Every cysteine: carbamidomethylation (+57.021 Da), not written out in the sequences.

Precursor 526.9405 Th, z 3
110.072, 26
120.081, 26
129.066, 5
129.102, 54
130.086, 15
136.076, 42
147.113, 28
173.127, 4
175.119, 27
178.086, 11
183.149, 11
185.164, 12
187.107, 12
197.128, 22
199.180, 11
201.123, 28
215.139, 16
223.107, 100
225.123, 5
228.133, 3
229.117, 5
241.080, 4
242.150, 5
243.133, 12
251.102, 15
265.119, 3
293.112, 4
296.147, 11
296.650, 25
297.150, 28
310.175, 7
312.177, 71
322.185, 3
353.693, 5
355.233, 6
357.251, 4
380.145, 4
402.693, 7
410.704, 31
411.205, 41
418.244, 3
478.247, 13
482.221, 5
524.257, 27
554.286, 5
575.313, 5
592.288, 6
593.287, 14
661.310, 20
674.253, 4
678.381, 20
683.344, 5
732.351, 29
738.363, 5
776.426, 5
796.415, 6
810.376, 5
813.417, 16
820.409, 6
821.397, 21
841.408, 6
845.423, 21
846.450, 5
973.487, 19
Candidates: {"SYELIQIAHPDHR": "99%"}
Modifications: none
Chemical formula: C70H107N21O21
Share of listed intensity explained: 46%
Cleavages seen: 9 of 12
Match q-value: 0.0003
Protein: Uncharacterized protein LOC409180 isoform X1 (LOC409180, A0A7M7IMH5)
Organism: Apis mellifera
Precursor neutral mass: 1577.800 Da
What each peak is:
110.072, 26 [H immonium]
120.081, 26 [?]
129.066, 5 [?]
129.102, 54 [?]
130.086, 15 [?]
136.076, 42 [Y immonium]
147.113, 28 [?]
173.127, 4 [?]
175.119, 27 [y1]
178.086, 11 [?]
183.149, 11 [?]
185.164, 12 [?]
187.107, 12 [?]
197.128, 22 [?]
199.180, 11 [?]
201.123, 28 [?]
215.139, 16 [internal EL-CO]
223.107, 100 [a2]
225.123, 5 [internal EL-H2O]
228.133, 3 [?]
229.117, 5 [?]
241.080, 4 [?]
242.150, 5 [internal IQ]
243.133, 12 [internal EL]
251.102, 15 [b2]
265.119, 3 [internal YE-CO]
293.112, 4 [internal YE]
296.147, 11 [?]
296.650, 25 [?]
297.150, 28 [?]
310.175, 7 [?]
312.177, 71 [y2]
322.185, 3 [internal IAH]
353.693, 5 [?]
355.233, 6 [internal LIQ]
357.251, 4 [?]
380.145, 4 [b3]
402.693, 7 [?]
410.704, 31 [?]
411.205, 41 [?]
418.244, 3 [?]
478.247, 13 [y8-H2O++]
482.221, 5 [?]
524.257, 27 [y4]
554.286, 5 [?]
575.313, 5 [?]
592.288, 6 [?]
593.287, 14 [?]
661.310, 20 [y5]
674.253, 4 [?]
678.381, 20 [?]
683.344, 5 [?]
732.351, 29 [y6]
738.363, 5 [?]
776.426, 5 [?]
796.415, 6 [?]
810.376, 5 [?]
813.417, 16 [?]
820.409, 6 [?]
821.397, 21 [?]
841.408, 6 [?]
845.423, 21 [y7]
846.450, 5 [?]
973.487, 19 [y8]

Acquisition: This one is from Apis mellifera. The peptides come from proteins digested with trypsin. Instrument of acquisition: Q Exactive.